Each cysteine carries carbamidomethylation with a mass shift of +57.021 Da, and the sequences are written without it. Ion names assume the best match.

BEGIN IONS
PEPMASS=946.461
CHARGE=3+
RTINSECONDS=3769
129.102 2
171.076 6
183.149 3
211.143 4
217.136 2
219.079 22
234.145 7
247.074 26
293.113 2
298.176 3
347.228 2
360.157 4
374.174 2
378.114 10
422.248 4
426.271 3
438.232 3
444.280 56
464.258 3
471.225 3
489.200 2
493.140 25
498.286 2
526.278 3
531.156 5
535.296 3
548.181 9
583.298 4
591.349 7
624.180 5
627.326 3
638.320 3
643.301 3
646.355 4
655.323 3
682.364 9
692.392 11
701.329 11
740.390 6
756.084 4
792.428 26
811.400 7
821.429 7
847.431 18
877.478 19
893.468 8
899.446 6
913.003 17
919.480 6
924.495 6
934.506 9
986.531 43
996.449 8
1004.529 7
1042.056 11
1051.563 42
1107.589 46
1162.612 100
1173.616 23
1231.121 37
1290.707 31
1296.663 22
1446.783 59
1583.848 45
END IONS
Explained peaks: 234.145 = y2 | 347.228 = y3 | 444.280 = y4 | 591.349 = y5 | 692.392 = y6 | 821.429 = y7 | 934.506 = y8 | 1162.612 = y10 | 1290.707 = y11 | 1446.783 = y13 | 1583.848 = y14 | 792.428 = y14++ | 877.478 = y16++ | 913.003 = y17++ | 986.531 = y18++ | 1107.589 = y20++ | 247.074 = b2 | 378.114 = b3 | 493.140 = b4 | 624.180 = b5 | 129.102 = y1-H2O | 426.271 = y4-H2O | 1042.056 = y19-H2O++ | 219.079 = a2 | 183.149 = internal-PL-CO | 211.143 = internal-PL | 298.176 = internal-PLS | 360.157 = internal-DML | 374.174 = internal-MLE | 422.248 = internal-HGVK | 471.225 = internal-PMIE | 489.200 = internal-DMLE
Candidate peptides:
  DMMDMLEFAGLHGVKPMIETFPLSK: firm, 99%
PTMs: none
Molecular formula: C127H201N29O36S4
Backbone bonds with an ion: 18 of 24
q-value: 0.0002
Source protein: Enoyl reductase (ER) domain-containing protein (PPAR00522_LOCUS15430, A0A7S0VAU5)
Residues: 375-399
Observed mass: 2836.361 Da

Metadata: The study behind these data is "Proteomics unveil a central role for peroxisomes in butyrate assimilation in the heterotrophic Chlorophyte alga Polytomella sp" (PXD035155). The sample material stems from Polytomella sp. SAG 198.80. Experimental condition: strain: SAG 198.80; material: cells; medium: HAP medium with acetate (1 gC/L); time: exponential growth phase. Protease: trypsin. What were the spectra measured on? Q Exactive HF.